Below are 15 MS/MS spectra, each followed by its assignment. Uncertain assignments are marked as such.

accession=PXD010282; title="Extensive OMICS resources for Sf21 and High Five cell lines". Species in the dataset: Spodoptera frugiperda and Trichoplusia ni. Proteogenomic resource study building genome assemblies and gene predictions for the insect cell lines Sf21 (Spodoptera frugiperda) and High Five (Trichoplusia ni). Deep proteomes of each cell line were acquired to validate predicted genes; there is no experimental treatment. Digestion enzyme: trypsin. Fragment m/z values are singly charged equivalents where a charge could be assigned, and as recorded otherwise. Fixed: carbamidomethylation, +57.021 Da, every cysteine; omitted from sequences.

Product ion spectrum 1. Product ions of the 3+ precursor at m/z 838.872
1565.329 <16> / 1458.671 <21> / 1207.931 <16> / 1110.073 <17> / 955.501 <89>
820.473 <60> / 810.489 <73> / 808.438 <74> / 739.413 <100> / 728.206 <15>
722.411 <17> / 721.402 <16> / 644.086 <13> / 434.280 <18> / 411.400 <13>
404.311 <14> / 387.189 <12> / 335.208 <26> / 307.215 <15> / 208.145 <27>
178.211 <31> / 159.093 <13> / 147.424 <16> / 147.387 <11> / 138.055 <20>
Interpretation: no peptide assigned

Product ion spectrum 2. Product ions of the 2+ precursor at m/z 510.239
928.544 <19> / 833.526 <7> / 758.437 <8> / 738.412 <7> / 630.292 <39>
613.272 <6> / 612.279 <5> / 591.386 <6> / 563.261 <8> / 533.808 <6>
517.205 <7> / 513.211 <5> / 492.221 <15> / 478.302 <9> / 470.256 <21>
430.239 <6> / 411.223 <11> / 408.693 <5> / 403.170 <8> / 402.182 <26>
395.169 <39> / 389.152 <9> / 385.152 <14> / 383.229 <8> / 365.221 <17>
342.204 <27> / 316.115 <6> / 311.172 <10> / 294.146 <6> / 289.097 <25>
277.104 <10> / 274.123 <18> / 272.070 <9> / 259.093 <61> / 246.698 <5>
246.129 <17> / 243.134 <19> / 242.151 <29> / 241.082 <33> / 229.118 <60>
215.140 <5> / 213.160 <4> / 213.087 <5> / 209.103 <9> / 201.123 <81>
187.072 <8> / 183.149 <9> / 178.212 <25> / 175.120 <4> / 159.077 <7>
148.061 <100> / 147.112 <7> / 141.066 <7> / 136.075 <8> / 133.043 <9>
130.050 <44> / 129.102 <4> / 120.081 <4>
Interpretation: DLIQCLEE
Assignment confidence: 85%
Could also be: anything else (15%)
Peak annotations: 148.061 y1, 201.123 a2, 259.093 y2-H2O, 229.118 b2, 130.050 y1-H2O, 630.292 b5, 242.151 IQ internal, 342.204 b3, 402.182 IQC internal, 289.097 QC internal, 470.256 b4, 243.134 LE internal, 274.123 CL internal, 246.129 CL-CO internal, 277.104 y2, 133.043 Imm-C(cam), 613.272 b5-NH3, 215.140 LE-CO internal, 612.279 b5-H2O

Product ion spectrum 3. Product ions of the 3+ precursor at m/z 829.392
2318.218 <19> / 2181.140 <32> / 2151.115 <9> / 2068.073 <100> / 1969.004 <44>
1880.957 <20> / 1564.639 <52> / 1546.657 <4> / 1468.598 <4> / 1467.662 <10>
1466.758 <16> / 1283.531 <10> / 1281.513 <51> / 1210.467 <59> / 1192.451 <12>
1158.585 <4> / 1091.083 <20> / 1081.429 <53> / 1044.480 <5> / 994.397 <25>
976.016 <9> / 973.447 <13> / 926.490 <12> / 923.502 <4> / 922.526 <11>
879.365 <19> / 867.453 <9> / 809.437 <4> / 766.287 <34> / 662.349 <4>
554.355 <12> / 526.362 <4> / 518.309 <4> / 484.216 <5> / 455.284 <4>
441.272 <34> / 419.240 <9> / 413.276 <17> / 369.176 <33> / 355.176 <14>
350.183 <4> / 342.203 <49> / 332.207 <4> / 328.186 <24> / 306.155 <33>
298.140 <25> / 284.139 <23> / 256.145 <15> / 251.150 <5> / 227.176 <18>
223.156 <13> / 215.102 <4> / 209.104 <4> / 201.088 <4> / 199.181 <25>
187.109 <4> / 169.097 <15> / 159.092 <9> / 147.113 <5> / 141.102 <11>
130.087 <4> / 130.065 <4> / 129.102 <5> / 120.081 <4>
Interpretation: unknown

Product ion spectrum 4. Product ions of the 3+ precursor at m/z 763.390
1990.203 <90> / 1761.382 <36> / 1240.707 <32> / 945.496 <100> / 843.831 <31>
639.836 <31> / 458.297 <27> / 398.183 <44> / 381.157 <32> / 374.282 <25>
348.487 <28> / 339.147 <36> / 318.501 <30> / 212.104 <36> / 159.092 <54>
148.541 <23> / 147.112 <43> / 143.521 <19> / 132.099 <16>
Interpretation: no reliable match

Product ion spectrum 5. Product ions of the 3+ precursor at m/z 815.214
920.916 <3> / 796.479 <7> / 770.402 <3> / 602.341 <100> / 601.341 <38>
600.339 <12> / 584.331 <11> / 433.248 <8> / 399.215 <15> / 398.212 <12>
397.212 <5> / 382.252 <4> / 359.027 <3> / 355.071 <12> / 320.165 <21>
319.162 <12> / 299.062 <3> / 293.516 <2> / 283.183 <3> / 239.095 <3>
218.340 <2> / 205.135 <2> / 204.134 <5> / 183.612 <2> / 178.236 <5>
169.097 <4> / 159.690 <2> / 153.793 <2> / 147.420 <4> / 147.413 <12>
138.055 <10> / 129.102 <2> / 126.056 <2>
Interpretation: unidentified

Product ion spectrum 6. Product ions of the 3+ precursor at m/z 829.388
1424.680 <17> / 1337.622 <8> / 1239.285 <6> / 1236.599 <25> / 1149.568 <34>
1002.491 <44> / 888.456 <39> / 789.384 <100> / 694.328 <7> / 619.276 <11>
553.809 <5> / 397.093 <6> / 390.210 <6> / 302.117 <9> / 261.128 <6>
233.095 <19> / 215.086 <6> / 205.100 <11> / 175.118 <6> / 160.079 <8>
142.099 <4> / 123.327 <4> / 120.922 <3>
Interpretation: not identified

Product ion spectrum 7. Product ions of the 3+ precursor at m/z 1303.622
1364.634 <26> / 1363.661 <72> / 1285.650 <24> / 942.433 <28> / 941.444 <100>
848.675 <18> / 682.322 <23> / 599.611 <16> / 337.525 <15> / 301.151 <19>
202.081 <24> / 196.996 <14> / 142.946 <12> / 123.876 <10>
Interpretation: SNVATEITSQTELSSLPIETSDQNPPEVPENTTHDK
Assignment confidence: 60%
Could also be: anything else (40%)
Peak annotations: 941.444 y8, 1363.661 y12, 202.081 b2, 682.322 y12++, 301.151 b3

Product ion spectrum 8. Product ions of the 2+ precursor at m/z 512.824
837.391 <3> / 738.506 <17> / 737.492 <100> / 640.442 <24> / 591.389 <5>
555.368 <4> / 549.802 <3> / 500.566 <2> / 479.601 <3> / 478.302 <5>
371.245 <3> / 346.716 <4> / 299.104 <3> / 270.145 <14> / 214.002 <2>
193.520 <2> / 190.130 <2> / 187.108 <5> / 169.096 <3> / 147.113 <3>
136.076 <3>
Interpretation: SSLPPAVLLK
Assignment confidence: 70%
Could also be: anything else (30%)
Peak annotations: 737.492 y7, 640.442 y6, 270.145 b3-H2O, 591.389 PPAVLL internal, 478.302 PPAVL internal, 147.113 y1, 169.096 PA internal

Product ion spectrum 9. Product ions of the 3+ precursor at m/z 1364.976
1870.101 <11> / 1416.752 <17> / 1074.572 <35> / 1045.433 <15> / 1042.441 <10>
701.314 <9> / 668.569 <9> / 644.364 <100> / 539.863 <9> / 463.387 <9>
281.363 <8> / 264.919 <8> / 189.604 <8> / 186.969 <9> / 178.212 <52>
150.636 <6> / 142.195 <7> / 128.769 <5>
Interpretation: VVDDPQSGSCPNVSYADVAGPVANYNPTGSPYAVPTAEVK
Assignment confidence: 60%
Could also be: anything else (40%)
Peak annotations: 644.364 y6, 1074.572 y10, 1416.752 y14, 1045.433 b10

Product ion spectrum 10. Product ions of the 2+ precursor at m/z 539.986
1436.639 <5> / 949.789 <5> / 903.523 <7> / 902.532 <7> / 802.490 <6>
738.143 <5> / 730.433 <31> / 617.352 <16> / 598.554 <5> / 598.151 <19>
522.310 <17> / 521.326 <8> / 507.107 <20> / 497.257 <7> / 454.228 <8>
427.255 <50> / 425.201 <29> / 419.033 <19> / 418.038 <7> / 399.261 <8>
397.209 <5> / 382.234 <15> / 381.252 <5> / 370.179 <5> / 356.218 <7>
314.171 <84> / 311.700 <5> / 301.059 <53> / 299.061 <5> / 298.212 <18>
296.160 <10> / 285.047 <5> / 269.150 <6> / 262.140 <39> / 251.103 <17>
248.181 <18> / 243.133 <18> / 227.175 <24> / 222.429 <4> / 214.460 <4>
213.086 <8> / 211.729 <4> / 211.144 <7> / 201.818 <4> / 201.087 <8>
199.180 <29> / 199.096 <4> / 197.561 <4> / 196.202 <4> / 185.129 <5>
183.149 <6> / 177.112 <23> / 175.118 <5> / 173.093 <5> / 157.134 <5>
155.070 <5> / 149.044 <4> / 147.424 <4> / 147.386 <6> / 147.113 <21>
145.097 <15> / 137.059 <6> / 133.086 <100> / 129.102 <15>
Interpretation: not identified

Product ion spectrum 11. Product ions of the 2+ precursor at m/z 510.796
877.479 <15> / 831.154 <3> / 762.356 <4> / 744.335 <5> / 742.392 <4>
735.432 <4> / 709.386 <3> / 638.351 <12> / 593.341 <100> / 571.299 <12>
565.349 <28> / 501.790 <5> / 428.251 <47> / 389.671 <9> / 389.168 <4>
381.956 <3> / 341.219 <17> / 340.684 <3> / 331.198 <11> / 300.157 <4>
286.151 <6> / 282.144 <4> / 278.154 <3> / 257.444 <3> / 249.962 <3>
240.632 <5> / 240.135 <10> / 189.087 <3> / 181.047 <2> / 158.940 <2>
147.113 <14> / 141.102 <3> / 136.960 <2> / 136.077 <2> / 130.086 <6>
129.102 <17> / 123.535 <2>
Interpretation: REPPLPPSK
Assignment confidence: 85%
Could also be: anything else (15%)
Peak annotations: 593.341 b5, 428.251 y4, 565.349 a5, 129.102 y1-H2O, 147.113 y1, 331.198 y3, 130.086 y1-NH3, 286.151 b2, 240.632 b4++, 501.790 precursor-H2O++, 282.144 PPS internal

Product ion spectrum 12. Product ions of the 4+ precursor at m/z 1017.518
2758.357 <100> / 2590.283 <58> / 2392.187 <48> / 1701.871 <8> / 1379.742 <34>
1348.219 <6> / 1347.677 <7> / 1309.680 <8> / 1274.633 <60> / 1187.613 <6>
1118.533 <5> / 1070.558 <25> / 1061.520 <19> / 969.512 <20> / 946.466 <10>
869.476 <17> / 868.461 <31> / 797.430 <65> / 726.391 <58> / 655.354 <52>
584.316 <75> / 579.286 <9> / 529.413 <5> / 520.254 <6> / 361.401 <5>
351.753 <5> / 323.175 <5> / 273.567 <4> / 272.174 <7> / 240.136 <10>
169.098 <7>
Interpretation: (+42.01)-STTM(+15.99)RPTLQTVPESLPADHVTAPTPAPAATTAAAAPSQPR
Assignment confidence: 90%
Peak annotations: 2758.357 b26, 584.316 y5, 797.430 y8, 1274.633 b11, 2590.283 b24, 726.391 y7, 655.354 y6, 2392.187 b22, 868.461 y9, 1070.558 y11, 969.512 y10, 240.136 APA internal, 946.466 b8, 579.286 b10-H2O++, 1309.680 y14, 169.098 PA internal, 272.174 y2, 520.254 PADHV internal

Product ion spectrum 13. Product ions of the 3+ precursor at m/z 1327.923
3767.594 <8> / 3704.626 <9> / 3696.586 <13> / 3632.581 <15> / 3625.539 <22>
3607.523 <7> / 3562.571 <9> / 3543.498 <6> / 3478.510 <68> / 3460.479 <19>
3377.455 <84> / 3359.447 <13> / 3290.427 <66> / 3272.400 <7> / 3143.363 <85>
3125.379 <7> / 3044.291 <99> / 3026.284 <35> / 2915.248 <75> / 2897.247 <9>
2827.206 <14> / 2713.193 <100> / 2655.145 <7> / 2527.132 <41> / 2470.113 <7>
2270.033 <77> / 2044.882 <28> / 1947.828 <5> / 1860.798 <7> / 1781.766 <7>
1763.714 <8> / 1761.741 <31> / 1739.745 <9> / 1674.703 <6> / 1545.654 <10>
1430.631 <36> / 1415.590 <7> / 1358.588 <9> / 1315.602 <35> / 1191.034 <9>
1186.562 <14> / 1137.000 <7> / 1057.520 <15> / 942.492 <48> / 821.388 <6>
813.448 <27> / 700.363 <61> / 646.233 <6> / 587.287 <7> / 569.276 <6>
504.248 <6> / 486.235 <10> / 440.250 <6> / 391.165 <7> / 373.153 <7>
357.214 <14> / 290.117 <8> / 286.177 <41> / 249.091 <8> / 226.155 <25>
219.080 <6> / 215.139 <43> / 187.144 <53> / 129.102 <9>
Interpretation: TLAAM(+15.99)TSFVESDGEGAEPKPSVSEDDEEDELPARDEL
Assignment confidence: 99%
Peak annotations: 2713.193 y25, 3044.291 y28, 3143.363 y29, 3377.455 y31, 2270.033 y20, 2915.248 y27, 3478.510 y32, 3290.427 y30, 700.363 y6, 187.144 a2, 942.492 y8, 215.139 b2, 286.177 b3, 2527.132 y23, 1430.631 y12, 1315.602 y11, 3026.284 y28-H2O, 1761.741 y15, 2044.882 y18, 813.448 y7, 226.155 PK internal, 3625.539 y33, 3460.479 y32-H2O, 3632.581 y34-CH4SO, 1057.520 y9, 357.214 b4, 1186.562 y10, 3359.447 y31-H2O, 3696.586 y34, 486.235 b5-H2O, 1545.654 y13, 1739.745 y32++, 1191.034 y21-H2O++, 2897.247 y27-H2O, 3704.626 b35-NH3, 3767.594 y35, 290.117 AAM(+15.99) internal, 249.091 M(+15.99)T internal, 1860.798 y16, 3272.400 y30-H2O, 3607.523 y33-H2O, 391.165 AAM(+15.99)T internal, 587.287 b6-H2O, 3125.379 y29-H2O, 2470.113 y22, 504.248 b5, 821.388 b8-H2O, 1674.703 y14, 219.080 AM(+15.99) internal, 440.250 b5-CH4SO, 1947.828 y17

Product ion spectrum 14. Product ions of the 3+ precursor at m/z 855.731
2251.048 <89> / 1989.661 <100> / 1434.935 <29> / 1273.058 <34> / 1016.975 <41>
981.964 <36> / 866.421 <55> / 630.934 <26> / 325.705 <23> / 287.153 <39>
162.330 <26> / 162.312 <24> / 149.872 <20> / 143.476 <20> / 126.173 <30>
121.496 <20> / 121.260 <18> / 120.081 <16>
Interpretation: QWAFADDNVQALCSSLSPEDRR
Assignment confidence: 60%
Could also be: anything else (40%)
Peak annotations: 2251.048 y20, 866.421 y15++, 1016.975 y18++, 287.153 a2, 120.081 Imm-F

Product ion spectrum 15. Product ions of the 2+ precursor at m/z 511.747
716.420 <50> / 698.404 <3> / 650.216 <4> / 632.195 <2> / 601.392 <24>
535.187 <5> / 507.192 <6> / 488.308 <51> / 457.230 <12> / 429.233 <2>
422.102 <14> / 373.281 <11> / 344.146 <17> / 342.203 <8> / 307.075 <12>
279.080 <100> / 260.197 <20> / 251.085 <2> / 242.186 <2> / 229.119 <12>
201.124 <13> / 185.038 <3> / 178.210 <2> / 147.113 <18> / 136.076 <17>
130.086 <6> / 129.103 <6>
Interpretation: no confident match